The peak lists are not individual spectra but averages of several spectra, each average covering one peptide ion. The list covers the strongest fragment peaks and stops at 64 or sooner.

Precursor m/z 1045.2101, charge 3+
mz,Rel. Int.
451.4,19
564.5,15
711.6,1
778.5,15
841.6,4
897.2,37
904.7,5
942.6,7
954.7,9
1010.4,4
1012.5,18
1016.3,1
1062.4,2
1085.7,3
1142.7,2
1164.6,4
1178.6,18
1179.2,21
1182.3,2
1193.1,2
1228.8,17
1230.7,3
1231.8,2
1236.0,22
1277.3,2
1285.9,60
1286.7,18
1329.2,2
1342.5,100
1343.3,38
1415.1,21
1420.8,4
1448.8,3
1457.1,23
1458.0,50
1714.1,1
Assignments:
m/z 451.4: y1
m/z 564.5: y2
m/z 778.5: y4
m/z 1012.5: y6
m/z 1228.8: y8
m/z 1085.7: b7
m/z 1420.8: b10
m/z 897.2: b13²⁺
m/z 1178.6: b18²⁺
m/z 1236.0: b19²⁺
m/z 1285.9: b20²⁺
m/z 1342.5: b21²⁺
m/z 1230.7: b8-H2O
m/z 1231.8: b8-H2O+i
Rank 1: [iTRAQ8plex]-MVHNGIEYGDMQLISEAYDVLK[iTRAQ8plex] (85%)
Modifications: an iTRAQ 8-plex tag on the N-terminus and an iTRAQ 8-plex tag on K22

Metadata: Origin (species): Arabidopsis thaliana. Fragmentation used: CID. Fragment masses are of low resolution, good to about 0.5 m/z.